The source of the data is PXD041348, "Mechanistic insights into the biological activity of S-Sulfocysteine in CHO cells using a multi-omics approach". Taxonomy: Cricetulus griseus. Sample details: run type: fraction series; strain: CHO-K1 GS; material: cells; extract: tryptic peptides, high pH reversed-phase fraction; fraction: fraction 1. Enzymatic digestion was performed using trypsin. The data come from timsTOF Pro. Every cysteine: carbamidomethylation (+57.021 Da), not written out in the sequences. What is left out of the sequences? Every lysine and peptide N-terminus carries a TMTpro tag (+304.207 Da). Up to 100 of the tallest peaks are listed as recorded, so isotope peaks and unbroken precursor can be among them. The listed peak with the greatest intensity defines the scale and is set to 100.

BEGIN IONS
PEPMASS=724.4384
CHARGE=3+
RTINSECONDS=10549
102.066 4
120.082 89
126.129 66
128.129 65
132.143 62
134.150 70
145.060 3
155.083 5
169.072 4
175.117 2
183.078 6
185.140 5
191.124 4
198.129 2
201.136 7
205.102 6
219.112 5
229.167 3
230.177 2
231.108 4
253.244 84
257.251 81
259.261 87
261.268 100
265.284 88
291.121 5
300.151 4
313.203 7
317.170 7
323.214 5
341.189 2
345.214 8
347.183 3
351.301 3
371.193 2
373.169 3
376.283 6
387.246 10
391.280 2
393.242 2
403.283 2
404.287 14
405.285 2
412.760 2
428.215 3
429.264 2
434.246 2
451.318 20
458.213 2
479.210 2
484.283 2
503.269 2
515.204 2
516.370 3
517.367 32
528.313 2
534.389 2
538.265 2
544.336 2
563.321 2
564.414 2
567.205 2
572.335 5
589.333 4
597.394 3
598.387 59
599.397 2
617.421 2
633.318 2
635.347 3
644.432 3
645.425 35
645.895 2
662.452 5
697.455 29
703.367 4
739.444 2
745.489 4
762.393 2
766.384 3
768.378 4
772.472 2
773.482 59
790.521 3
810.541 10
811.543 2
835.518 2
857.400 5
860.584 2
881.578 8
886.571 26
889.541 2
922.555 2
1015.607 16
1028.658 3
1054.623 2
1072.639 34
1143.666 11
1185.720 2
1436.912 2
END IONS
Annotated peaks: 120.082 = F immonium | 126.129 = reporter | 128.129 = reporter | 132.143 = reporter | 134.150 = reporter | 219.112 = internal AF | 371.193 = internal QLE | 376.283 = a1 | 404.287 = b1 | 428.215 = internal QLEG | 451.318 = y1 | 517.367 = b2 | 598.387 = y2 | 617.421 = a3 | 645.425 = b3 | 697.455 = y3 | 745.489 = a4 | 773.482 = b4 | 810.541 = y4 | 811.543 = y4 13C | 881.578 = y5 | 886.571 = b5 | 1015.607 = b6 | 1028.658 = y6 | 1054.623 = b7-18 | 1072.639 = b7 | 1143.666 = b8
Proposed sequence: VIQQLEGAFALVFK, probability 0.99
Chemical formula: C91[13C]14H169N19[15N]4O25
Matched intensity: 53%
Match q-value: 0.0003